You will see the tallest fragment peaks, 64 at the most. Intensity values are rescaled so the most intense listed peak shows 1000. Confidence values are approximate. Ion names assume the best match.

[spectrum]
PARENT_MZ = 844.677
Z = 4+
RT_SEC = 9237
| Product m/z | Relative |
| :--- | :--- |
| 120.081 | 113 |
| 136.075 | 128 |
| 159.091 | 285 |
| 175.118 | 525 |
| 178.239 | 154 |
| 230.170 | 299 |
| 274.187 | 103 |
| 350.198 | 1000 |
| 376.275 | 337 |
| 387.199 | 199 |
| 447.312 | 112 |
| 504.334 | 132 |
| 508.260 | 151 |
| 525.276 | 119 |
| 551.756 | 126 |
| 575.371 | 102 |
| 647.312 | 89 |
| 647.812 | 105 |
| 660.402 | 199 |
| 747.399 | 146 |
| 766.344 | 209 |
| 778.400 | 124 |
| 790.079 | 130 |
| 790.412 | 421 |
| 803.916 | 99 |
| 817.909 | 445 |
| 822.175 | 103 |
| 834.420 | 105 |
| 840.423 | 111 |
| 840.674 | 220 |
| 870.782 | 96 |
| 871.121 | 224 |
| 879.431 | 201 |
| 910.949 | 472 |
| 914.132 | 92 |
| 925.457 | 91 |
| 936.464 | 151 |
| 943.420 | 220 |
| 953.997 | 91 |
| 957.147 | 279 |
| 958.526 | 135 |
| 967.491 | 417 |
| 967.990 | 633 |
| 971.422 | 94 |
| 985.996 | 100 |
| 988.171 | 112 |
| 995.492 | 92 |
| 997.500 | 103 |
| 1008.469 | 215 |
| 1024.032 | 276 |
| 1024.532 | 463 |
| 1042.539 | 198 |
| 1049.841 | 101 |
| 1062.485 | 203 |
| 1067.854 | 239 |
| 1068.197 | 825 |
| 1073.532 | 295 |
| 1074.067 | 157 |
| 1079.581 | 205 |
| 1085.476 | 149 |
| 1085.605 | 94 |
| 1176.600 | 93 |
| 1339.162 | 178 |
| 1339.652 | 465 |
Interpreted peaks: 175.118: y1; 387.199: y3; 350.198: y6++; 551.756: y10++; 778.400: y14++; 790.079: y20+++; 870.782: y22+++; 508.260: b2; 766.344: b4; 879.431: b5; 1008.469: b6; 647.312: b8++; 817.909: b11++; 910.949: b12++; 967.491: b13++; 1024.032: b14++; 1339.162: b20++; 1067.854: b25+++; 1085.476: y10-NH3; 840.423: precursor-NH3++++; 136.075: imm(Y); 159.091: imm(W); 230.170: cleaved tag; 647.812: b8++ M+1; 840.674: precursor-NH3++++ M+1; 871.121: y22+++ M+1; 967.990: b13++ M+1; 1024.532: b14++ M+1; 1068.197: b25+++ M+1
Best hit: [TMT6plex]-YDEELEERLVEWIIVQC[Carbamidomethyl]GADVGRPDR
Assignment confidence: almost certain
Modified residues: a TMT 6/10/11-plex tag on the N-terminus and carbamidomethylation on C17; Molecular formula: C144[13C]4H232N39[15N]O48S; Share of listed intensity explained: 60%; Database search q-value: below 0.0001; Protein: Transgelin (TAGLN, A0ABI8ADB1); Protein's organism: Felis catus; Order not shown by the fragments: Y1-D2, E7-R8, L9-E11, V15-Q16, C17-D20, V21-R23, P24-D25

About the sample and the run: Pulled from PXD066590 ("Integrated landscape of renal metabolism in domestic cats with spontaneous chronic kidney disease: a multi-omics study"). Sample species: Felis catus. Sample conditions: material: kidney medulla. Proteolysis was carried out with trypsin. The peptides were measured on Orbitrap Fusion Lumos.